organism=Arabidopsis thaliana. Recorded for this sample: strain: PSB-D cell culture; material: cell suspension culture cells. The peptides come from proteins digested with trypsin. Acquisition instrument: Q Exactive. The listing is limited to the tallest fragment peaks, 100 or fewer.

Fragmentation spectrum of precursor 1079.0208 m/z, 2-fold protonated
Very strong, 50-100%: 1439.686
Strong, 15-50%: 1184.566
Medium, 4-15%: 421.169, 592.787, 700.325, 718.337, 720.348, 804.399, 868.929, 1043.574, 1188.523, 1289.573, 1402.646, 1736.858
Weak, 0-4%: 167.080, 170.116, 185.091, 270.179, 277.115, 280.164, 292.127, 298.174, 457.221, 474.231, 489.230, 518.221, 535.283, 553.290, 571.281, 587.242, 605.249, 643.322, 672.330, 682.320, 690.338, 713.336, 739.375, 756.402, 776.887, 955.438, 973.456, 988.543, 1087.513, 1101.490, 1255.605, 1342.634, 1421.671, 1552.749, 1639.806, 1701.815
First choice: SGFEPSIPSAPPADLQEQMR [very strong]
Modifications: none
Elemental formula: C93H145N25O32S
Monoisotopic mass: 2156.0208 Da
Precursor mass error: +2.9 ppm
Explained intensity: 82%
Bonds covered: 10 of 19
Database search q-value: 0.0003
Observed mass: 2156.027 Da
Order taken from the database: S1-F3, P12-D14, L15-R20
Annotation:
y13+	1439.686
y10+	1184.566
b7-H2O+	700.325
b7+	718.337
y13++	720.348
y16+	1736.858
y16++	868.929
y6+	804.399
b4+	421.169
y10++	592.787
a7+	690.338
y11+	1255.605
b3+	292.127
PSI-H2O internal	280.164
b6-H2O+	587.242
y12+	1342.634
b10+	973.456
b10-H2O+	955.438
PSI internal	298.174
b6+	605.249
y13-H2O+	1421.671
y9+	1087.513
y15+	1639.806
PSIPSA internal	553.290
PS internal	185.091
PS-H2O internal	167.080
FE internal	277.115
b5+	518.221
y14++	776.887